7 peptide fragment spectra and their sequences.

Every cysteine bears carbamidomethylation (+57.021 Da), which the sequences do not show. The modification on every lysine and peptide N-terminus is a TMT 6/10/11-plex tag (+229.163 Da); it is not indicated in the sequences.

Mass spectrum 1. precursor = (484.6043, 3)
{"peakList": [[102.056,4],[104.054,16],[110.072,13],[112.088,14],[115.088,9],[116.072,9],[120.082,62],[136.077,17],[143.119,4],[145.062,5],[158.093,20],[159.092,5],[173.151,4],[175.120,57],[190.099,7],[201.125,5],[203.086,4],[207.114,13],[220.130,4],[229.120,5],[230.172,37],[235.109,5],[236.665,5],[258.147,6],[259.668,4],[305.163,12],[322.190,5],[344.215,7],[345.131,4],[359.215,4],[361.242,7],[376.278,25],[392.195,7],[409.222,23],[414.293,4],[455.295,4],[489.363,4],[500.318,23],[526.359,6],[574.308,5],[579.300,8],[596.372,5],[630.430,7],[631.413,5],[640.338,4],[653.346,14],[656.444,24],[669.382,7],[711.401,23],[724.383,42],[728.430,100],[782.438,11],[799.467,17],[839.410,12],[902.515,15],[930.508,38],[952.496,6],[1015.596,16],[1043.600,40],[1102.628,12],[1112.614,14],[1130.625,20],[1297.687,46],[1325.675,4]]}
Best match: NRLDAMISFR
Estimated probability: 0.99
Peak identities: 104.054 (immonium M), 112.088 (immonium R-NH3), 120.082 (immonium F), 158.093 (y1-NH3), 175.120 (y1), 201.125 (int. IS), 203.086 (int. AM), 207.114 (int. SF-CO), 229.120 (int. LD), 230.172 (tag ion), 235.109 (int. SF), 305.163 (y2-NH3), 322.190 (y2), 344.215 (b1), 392.195 (y3-NH3), 409.222 (y3), 500.318 (b2), 596.372 (b3-NH3), 653.346 (y5), 711.401 (b4-NH3), 724.383 (y6), 728.430 (b4), 782.438 (b5-NH3), 799.467 (b5), 839.410 (y7), 902.515 (a6), 930.508 (b6), 952.496 (y8), 1015.596 (a7), 1043.600 (b7), 1102.628 (a8), 1112.614 (b8-H2O), 1130.625 (b8)

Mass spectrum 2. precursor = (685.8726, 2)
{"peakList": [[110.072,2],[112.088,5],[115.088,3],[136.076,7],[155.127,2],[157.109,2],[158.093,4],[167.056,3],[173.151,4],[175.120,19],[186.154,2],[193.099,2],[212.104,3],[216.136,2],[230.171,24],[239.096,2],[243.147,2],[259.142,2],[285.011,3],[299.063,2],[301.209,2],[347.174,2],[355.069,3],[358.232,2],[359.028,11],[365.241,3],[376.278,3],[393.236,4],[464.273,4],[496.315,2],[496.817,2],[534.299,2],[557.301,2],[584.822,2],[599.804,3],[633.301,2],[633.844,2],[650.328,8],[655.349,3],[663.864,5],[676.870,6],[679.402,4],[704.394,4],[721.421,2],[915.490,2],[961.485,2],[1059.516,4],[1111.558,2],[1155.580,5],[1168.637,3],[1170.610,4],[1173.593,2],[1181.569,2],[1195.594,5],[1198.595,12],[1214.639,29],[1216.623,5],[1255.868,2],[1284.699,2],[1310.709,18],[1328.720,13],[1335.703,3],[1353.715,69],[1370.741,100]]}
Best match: YATRPGGYTR
Estimated probability: 0.90
Peak identities: 112.088 (immonium R-NH3), 136.076 (immonium Y), 157.109 (y1-H2O), 158.093 (y1-NH3), 175.120 (y1), 230.171 (tag ion), 259.142 (y2-NH3), 365.241 (a1), 393.236 (b1), 464.273 (b2), 633.301 (y6-NH3), 650.328 (y6), 676.870 (parent-H2O^2), 704.394 (b4-NH3), 721.421 (b4), 915.490 (b7-NH3), 961.485 (y9-NH3), 1370.741 (parent)

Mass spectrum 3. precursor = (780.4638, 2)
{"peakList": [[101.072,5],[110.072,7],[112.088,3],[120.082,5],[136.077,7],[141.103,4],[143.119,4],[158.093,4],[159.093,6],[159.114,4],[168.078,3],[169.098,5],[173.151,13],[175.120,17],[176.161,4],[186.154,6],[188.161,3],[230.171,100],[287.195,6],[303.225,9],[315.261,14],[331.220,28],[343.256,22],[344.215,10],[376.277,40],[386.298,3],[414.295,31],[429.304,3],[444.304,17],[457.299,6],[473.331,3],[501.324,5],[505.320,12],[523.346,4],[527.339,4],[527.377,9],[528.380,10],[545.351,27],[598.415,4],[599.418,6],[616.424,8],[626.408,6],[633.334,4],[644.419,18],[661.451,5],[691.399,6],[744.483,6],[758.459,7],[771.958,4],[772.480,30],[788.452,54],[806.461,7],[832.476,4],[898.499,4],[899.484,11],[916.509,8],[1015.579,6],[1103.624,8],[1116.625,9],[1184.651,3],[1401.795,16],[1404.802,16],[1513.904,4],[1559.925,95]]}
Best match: TITVQPWEK
Estimated probability: 0.99
Peak identities: 101.072 (immonium Q), 159.093 (immonium W), 230.171 (tag ion), 303.225 (a1), 331.220 (b1), 376.277 (y1), 444.304 (b2), 505.320 (y2), 527.339 (b3-H2O), 545.351 (b3), 616.424 (a4), 626.408 (b4-H2O), 644.419 (b4), 691.399 (y3), 744.483 (a5), 771.958 (parent-NH3^2), 772.480 (b5), 788.452 (y4), 898.499 (y5-H2O), 899.484 (y5-NH3), 916.509 (y5), 1015.579 (y6), 1116.625 (y7), 1184.651 (b8), 1559.925 (parent)

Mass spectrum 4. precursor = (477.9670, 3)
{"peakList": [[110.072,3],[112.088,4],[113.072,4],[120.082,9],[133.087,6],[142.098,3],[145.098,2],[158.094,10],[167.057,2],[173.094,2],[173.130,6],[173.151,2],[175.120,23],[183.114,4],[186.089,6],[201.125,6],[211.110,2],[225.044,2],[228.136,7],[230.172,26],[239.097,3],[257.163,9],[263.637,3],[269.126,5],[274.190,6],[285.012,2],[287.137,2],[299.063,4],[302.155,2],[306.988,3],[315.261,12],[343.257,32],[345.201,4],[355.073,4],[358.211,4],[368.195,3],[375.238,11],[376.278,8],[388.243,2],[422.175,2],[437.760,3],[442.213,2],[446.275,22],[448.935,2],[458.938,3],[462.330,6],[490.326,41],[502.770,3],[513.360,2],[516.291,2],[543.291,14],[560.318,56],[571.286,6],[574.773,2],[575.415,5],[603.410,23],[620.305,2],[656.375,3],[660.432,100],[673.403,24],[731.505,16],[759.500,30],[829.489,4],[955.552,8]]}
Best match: LFLGVINATVR
Estimated probability: 0.99
Peak identities: 112.088 (immonium R-NH3), 120.082 (immonium F), 145.098 (int. AT-CO), 158.094 (y1-NH3), 173.094 (int. AT), 173.130 (int. TV-CO), 175.120 (y1), 183.114 (int. TV-H2O), 186.089 (int. NA), 201.125 (int. TV), 228.136 (int. IN), 230.172 (tag ion), 257.163 (y2-NH3), 269.126 (int. NAT-H2O), 274.190 (y2), 287.137 (int. NAT), 315.261 (a1), 343.257 (b1), 358.211 (y3-NH3), 375.238 (y3), 446.275 (y4), 462.330 (a2), 490.326 (b2), 543.291 (y5-NH3), 560.318 (y5), 575.415 (a3), 603.410 (b3), 656.375 (y6-NH3), 660.432 (b4), 673.403 (y6), 731.505 (a5), 759.500 (b5), 829.489 (y8)

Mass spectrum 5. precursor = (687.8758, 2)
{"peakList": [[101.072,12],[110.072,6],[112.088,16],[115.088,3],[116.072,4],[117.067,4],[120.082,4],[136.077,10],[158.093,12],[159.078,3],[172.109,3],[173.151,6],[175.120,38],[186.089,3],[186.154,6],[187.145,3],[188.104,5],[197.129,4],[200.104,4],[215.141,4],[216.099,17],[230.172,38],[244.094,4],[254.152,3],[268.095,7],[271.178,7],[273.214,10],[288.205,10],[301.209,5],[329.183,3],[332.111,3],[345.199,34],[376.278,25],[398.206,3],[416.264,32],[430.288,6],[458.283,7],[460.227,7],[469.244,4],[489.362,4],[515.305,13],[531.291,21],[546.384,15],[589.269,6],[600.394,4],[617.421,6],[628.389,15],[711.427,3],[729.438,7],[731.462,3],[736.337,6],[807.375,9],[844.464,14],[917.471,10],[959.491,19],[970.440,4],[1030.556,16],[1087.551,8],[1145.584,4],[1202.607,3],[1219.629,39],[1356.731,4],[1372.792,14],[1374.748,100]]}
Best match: DIGLTDDQIR
Estimated probability: 0.99
Peak identities: 101.072 (immonium Q), 112.088 (immonium R-NH3), 158.093 (y1-NH3), 175.120 (y1), 230.172 (tag ion), 271.178 (y2-NH3), 288.205 (y2), 332.111 (int. TDD), 345.199 (b1), 416.264 (y3), 430.288 (a2), 458.283 (b2), 515.305 (b3), 531.291 (y4), 600.394 (a4), 628.389 (b4), 711.427 (b5-H2O), 729.438 (b5), 844.464 (b6), 917.471 (y8), 959.491 (b7), 1030.556 (y9), 1087.551 (b8), 1374.748 (parent)

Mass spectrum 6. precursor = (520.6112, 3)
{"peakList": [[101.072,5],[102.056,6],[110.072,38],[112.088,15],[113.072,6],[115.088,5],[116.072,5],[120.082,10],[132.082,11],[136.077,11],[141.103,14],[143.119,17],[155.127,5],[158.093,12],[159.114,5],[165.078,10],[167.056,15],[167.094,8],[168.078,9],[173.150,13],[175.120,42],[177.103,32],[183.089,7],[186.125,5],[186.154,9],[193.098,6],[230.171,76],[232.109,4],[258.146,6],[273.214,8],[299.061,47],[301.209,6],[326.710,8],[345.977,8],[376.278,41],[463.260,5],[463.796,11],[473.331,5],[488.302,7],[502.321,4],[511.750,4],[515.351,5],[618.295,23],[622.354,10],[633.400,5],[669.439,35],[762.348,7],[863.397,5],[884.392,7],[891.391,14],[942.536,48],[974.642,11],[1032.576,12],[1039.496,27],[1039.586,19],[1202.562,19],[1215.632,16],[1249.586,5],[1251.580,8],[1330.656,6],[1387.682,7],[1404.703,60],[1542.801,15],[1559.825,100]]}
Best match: DTGDGSEHRK
Estimated probability: 0.98
Peak identities: 102.056 (immonium E), 110.072 (immonium H), 112.088 (immonium R-NH3), 230.171 (tag ion), 326.710 (y3-NH3^2), 376.278 (y1), 463.260 (y6-NH3^2), 515.351 (y2-NH3), 618.295 (b4), 669.439 (y3), 762.348 (b6), 863.397 (a7), 891.391 (b7), 942.536 (y6), 1215.632 (y9), 1559.825 (parent)

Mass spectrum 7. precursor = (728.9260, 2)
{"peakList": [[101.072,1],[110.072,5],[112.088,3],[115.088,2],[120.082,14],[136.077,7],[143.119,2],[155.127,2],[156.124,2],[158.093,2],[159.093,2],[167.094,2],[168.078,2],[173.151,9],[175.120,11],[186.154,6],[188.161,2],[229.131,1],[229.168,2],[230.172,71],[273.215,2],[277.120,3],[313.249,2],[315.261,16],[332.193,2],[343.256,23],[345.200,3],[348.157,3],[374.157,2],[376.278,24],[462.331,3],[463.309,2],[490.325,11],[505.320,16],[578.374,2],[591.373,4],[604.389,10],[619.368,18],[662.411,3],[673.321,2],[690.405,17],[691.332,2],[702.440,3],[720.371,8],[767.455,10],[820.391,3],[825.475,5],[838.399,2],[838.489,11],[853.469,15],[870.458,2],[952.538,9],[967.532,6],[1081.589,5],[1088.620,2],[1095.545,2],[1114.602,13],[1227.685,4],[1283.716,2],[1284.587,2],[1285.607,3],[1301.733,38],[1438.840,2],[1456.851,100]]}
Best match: LFEAYVEK
Estimated probability: 0.99
Peak identities: 120.082 (immonium F), 136.077 (immonium Y), 230.172 (tag ion), 277.120 (int. FE), 315.261 (a1), 343.256 (b1), 348.157 (int. FEA), 376.278 (y1), 462.331 (a2), 490.325 (b2), 505.320 (y2), 591.373 (a3), 604.389 (y3), 619.368 (b3), 662.411 (a4), 690.405 (b4), 767.455 (y4), 825.475 (a5), 838.489 (y5), 853.469 (b5), 952.538 (b6), 967.532 (y6), 1081.589 (b7), 1114.602 (y7), 1456.851 (parent)

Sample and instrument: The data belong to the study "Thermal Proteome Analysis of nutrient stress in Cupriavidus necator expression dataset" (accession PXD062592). Organism of origin: Cupriavidus necator H16. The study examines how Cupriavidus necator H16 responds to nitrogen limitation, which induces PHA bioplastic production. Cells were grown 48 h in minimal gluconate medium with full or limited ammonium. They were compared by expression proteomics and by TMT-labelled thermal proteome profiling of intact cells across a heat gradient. Enzyme used for proteolysis: trypsin. Acquisition instrument: Q Exactive. Fragments with a clear isotope pattern were recalculated as singly charged ions.